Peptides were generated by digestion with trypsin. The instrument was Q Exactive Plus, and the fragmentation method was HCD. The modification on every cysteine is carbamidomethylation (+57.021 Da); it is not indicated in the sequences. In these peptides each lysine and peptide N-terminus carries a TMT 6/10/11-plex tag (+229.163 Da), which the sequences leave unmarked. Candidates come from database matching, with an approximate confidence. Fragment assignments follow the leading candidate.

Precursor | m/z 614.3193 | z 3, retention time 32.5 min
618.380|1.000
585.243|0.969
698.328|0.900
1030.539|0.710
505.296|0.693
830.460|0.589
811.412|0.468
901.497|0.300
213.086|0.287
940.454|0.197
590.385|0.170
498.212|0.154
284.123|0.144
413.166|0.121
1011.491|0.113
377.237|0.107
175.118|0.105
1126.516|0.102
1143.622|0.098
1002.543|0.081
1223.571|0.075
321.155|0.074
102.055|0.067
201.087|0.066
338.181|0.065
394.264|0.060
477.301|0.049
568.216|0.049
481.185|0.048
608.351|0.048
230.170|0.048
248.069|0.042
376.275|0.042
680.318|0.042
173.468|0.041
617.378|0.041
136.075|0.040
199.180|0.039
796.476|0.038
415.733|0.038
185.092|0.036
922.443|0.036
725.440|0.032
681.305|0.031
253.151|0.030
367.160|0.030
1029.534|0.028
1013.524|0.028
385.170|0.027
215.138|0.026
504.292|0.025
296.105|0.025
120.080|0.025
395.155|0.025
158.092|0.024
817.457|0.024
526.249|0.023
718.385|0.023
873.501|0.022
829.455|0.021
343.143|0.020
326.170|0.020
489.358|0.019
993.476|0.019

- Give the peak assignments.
  618.38 [b3], 585.24 [y4], 698.33 [y5], 1030.54 [b7], 505.30 [b2], 830.46 [b5], 811.41 [y6], 901.50 [b6], 213.09 [internal-PD], 940.45 [y7], 590.39 [a3], 498.21 [y3], 284.12 [y4-H2O(2+)], 413.17 [internal-PDAE], 1011.49 [y8], 377.24 [b1], 175.12 [y1], 1126.52 [y9], 1143.62 [b8], 1002.54 [a7], 1223.57 [y10], 321.16 [y2-NH3], 102.06 [immonium E], 201.09 [internal-AE], 338.18 [y2], 477.30 [a2], 568.22 [y4-NH3], 481.19 [y3-NH3], 230.17 [whole tag], 248.07 [internal-SC], 680.32 [y5-H2O], 136.08 [immonium Y], 185.09 [internal-PD-CO], 922.44 [y7-H2O], 681.31 [y5-NH3], 120.08 [immonium F], 158.09 [y1-NH3], 526.25 [internal-PDAEL], 873.50 [a6], 326.17 [internal-LPD], 993.48 [y8-H2O]

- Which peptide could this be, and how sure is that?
  FQLPDAELLSCYR
ID confidence: 99%
Other possibilities: none